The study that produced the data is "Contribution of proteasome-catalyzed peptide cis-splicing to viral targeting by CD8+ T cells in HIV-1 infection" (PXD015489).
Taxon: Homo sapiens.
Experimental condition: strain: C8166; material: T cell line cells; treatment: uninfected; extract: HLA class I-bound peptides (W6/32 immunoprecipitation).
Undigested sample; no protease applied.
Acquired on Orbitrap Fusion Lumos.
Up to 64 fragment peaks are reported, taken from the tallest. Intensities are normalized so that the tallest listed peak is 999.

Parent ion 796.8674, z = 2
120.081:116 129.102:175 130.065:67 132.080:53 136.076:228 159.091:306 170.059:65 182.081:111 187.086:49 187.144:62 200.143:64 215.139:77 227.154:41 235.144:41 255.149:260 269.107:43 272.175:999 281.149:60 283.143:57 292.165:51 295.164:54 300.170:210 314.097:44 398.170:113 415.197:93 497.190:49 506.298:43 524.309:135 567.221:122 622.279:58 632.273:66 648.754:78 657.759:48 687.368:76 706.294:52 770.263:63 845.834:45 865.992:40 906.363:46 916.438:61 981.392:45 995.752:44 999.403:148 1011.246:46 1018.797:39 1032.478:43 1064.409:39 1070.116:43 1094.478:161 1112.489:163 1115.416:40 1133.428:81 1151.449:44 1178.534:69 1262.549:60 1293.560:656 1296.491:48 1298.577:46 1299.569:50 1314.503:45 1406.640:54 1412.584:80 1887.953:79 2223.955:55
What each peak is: 182.08 y1, 295.16 y2, 524.31 y4, 687.37 y5, 916.44 y7, 1178.53 y9, 1293.56 y10, 1406.64 y11, 300.17 b2, 415.20 b3, 906.36 b7, 1298.58 b10, 506.30 y4-H2O, 272.18 a2, 187.14 internal-TL-CO, 215.14 internal-TL, 292.17 internal-YK, 120.08 immonium F, 136.08 immonium Y, 159.09 immonium W, 1299.57 b10 isotope
Suggested sequence: WIDFDNDYKTLY, probability 0.99
Modifications: none
Calculated monoisotopic mass: 1591.7195 Da
Mass error: +0.5 ppm
Bonds covered: 8 of 11
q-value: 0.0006
Taxon: Homo sapiens
Measured neutral mass: 1591.720 Da
Residues whose order the peaks leave open: F4-D5, N6-D7, K9-T10